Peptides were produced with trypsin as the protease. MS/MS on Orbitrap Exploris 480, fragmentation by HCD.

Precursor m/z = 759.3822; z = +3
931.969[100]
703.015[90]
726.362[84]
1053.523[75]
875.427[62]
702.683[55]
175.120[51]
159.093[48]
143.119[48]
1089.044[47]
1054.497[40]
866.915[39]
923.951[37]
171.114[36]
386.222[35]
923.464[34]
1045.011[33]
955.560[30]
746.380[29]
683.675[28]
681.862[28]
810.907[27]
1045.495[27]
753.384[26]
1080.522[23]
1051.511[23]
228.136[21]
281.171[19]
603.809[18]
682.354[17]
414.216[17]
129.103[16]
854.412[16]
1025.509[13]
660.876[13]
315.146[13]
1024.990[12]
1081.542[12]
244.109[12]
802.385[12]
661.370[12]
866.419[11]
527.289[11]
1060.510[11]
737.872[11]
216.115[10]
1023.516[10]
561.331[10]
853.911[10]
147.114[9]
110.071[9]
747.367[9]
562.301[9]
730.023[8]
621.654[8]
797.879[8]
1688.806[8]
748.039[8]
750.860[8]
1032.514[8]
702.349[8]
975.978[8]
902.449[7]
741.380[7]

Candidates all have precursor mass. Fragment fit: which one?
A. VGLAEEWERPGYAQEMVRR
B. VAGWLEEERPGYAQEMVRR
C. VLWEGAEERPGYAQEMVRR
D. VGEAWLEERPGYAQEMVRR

B, namely VAGWLEEERPGYAQEMVRR.

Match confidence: very strong
Identified fragments: y1 (175.120), y4 (561.331), y4^2 (281.171), y10^2 (603.809), y11^2 (681.862), y12^2 (746.380), y13^2 (810.907), y14^2 (875.427), y15^2 (931.969), y16^3 (683.675), y17^2 (1053.523), y17^3 (702.683), y18^2 (1089.044), y18^3 (726.362), b2 (171.114), b3 (228.136), b4 (414.216), b18^2 (1051.511), y12-NH3^2 (737.872), y13-NH3^2 (802.385), y14-H2O^2 (866.419), y14-NH3^2 (866.915), y15-NH3^2 (923.464), y17-NH3^2 (1045.011), y18-NH3^2 (1080.522), a2 (143.119), a4 (386.222), prec-H2O^3 (753.384), int. GW-CO (216.115), int. GW (244.109), int. AGW (315.146), Imm-W (159.093), y17^3+i (703.015)